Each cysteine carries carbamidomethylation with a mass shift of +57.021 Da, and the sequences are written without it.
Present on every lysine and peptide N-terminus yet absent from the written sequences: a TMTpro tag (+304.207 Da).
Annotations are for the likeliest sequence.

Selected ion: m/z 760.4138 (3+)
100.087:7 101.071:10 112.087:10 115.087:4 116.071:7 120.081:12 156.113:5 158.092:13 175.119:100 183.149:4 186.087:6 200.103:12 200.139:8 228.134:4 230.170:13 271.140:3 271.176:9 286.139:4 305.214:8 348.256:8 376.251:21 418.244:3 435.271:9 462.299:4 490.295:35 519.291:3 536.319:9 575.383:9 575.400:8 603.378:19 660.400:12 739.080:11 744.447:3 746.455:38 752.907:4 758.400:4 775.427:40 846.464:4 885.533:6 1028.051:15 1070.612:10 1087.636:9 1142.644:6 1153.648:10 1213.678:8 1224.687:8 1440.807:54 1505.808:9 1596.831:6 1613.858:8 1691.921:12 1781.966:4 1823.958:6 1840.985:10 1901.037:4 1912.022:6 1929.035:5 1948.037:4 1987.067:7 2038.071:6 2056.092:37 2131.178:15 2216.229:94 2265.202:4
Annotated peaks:
175.119: y1
435.271: y3
536.319: y4
746.455: y6
1087.636: y9
752.907: y13++
376.251: b1
490.295: b2
603.378: b3
660.400: b4
775.427: b5
846.464: b6
158.092: y1-NH3
271.176: y2-NH3
418.244: y3-NH3
519.291: y4-NH3
885.533: y7-NH3
1070.612: y9-NH3
1440.807: y13-CH4SO
758.400: b5-NH3
348.256: a1
462.299: a2
575.383: a3
739.080: parent-CH4SO+++
186.087: internal GQ
200.103: internal AQ
200.139: internal NI-CO
228.134: internal NI
271.140: internal AQA
286.139: internal IGD
101.071: imm. Q
112.087: imm. R-NH3
120.081: imm. F
305.214: intact tag
Best hit: ANIGDAQAM[+15.9949]GQRPITFLR [high]
Modified residues: oxidation on M9; Calculated mass: 2278.2177 Da; Bonds covered: 11 of 17; Source protein: Alanine aminotransferase 1 (GPT, P24298); Protein positions: 66-83; Protein's organism: Homo sapiens; Observed mass: 2278.220 Da

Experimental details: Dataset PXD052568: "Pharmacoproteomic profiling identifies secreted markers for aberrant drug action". organism=Homo sapiens. Secretome or cell samples prepared by SP3 with trypsin/LysC digestion, TMT or TMTpro labelling, and high-pH reversed-phase fractionation. Nano-LC C18 (50 cm) separation, data-dependent HCD on Q Exactive or Orbitrap Fusion Lumos. Sample details: strain: HepaRG. Digest: trypsin.